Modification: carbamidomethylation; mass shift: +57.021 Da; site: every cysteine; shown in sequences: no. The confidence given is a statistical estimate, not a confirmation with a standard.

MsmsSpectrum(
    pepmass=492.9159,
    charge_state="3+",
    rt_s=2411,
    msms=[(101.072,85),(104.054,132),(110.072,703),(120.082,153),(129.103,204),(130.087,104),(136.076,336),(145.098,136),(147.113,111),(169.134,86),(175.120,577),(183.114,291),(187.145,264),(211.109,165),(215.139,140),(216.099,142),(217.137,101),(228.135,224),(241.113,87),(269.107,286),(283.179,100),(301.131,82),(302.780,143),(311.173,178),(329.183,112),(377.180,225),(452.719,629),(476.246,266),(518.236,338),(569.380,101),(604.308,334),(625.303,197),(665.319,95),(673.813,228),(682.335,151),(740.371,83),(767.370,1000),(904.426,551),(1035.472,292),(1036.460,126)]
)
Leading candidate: LNTLMHYQVSDR
Estimated probability: 0.99
Close rivals: n/a
Molecular formula: C63H101N19O20S
Error: +4.6 ppm
Labelled peaks:
101.072  Imm-Q
104.054  Imm-M
110.072  Imm-H
136.076  Imm-Y
175.120  y1
187.145  int. TL-CO
211.109  b2-NH3
215.139  int. TL
216.099  int. NT
228.135  b2
241.113  int. MH-CO
269.107  int. MH
301.131  int. HY
311.173  b3-H2O
329.183  b3
377.180  y3
452.719  y7^2
476.246  y4
518.236  y8^2
604.308  y5
625.303  y10^2
673.813  y11-NH3^2
682.335  y11^2
767.370  y6
904.426  y7
1035.472  y8

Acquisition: Species in the dataset: Mus musculus and Rattus norvegicus. The protease here was trypsin. MS/MS fragmentation: HCD.